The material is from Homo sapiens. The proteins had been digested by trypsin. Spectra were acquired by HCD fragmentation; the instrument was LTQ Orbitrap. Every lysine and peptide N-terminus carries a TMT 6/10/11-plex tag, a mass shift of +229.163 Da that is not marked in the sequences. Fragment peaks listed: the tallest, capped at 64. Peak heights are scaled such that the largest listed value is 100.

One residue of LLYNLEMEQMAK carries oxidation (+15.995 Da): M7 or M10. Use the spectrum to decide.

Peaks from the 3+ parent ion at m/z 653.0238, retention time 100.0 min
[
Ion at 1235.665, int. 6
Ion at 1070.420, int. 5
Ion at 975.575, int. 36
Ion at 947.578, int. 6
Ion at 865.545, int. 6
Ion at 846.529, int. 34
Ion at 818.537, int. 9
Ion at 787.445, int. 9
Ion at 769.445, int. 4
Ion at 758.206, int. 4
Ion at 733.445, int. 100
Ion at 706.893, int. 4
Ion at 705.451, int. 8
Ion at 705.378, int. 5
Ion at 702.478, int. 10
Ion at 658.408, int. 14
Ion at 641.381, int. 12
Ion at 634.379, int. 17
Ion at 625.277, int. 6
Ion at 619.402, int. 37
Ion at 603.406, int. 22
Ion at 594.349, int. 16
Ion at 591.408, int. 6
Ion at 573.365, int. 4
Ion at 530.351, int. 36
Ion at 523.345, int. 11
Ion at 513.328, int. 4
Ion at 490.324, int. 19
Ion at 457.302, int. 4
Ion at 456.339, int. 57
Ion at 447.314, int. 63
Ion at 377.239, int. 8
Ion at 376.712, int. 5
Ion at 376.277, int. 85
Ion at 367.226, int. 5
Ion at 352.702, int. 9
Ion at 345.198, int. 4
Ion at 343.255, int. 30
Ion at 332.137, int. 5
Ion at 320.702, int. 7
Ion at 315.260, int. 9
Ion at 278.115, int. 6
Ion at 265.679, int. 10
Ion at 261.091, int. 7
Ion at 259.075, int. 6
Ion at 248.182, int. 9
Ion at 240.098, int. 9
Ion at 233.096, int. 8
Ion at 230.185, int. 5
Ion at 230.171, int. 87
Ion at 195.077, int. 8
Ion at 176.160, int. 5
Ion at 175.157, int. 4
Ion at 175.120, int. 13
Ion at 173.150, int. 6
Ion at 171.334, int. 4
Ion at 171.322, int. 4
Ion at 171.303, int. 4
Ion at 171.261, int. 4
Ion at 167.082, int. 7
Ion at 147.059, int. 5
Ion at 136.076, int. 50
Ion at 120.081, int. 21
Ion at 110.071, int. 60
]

The modification lies on M10, hence LLYNLEMEQM[Oxidation]AK. y3 at 594.349 and b8 at 1235.665 can be matched with the modification on M10, but not with it on M7.

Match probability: 99%
Ions assigned: y1 at 376.28 | y2 at 447.31 | y3 at 594.35 | b1 at 343.26 | b2 at 456.34 | b3 at 619.40 | b4 at 733.45 | b5 at 846.53 | b6 at 975.58 | b8 at 1235.67 | y3-CH4SO at 530.35 | y4-CH4SO at 658.41 | y4-NH3 at 705.38 | a1 at 315.26 | a3 at 591.41 | a4 at 705.45 | a5 at 818.54 | a6 at 947.58 | int EM-CO at 233.10 | int EM at 261.09 | int YN at 278.12 | Y immonium at 136.08 | cleaved tag at 230.17